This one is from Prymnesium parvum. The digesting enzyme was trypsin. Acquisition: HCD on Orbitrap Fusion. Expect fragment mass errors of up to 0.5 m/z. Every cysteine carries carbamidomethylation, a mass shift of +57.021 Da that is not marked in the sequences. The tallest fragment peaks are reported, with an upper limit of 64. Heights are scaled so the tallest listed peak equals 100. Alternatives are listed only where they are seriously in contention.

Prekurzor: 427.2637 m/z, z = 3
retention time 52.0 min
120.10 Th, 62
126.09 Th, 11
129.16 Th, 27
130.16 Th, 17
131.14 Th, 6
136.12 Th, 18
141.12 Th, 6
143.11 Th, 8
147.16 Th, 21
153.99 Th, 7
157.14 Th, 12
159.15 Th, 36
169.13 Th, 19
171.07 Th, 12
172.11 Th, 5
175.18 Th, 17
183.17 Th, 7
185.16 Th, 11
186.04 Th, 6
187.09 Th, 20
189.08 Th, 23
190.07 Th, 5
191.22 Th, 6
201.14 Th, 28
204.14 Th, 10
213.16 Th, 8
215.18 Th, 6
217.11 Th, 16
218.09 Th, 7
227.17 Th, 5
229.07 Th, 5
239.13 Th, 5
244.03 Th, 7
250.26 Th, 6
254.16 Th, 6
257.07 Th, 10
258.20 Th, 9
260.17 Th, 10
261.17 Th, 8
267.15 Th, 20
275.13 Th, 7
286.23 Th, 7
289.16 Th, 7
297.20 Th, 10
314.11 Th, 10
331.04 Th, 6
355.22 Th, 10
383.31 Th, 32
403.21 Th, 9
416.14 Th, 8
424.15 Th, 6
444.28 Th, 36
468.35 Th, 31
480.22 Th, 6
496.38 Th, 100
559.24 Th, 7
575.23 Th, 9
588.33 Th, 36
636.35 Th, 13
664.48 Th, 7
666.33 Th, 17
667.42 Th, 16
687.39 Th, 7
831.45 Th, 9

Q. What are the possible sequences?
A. RLLIPVGGAGAQK
Probability correct: 99%
Also possible: none found

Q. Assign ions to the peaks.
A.
y1: 147.16
y2: 275.13
y4: 403.21
y7: 588.33
y8: 687.39
b3: 383.31
b4: 496.38
b5++: 297.20
a3: 355.22
a1 or y1-H2O: 129.16

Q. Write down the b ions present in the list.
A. b3, b4 and b5.

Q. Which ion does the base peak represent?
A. The m/z 496.38 peak is b4, meaning the first 4 residues (RLLI), charge 1+.

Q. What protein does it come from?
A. Uncharacterized protein (AB1Y20_009044, A0AB34JZM0), residues 349 to 361.

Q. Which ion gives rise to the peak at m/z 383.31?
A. The ion b3 gives the peak at m/z 383.31; it corresponds to the first 3 residues (RLL), charge 1+.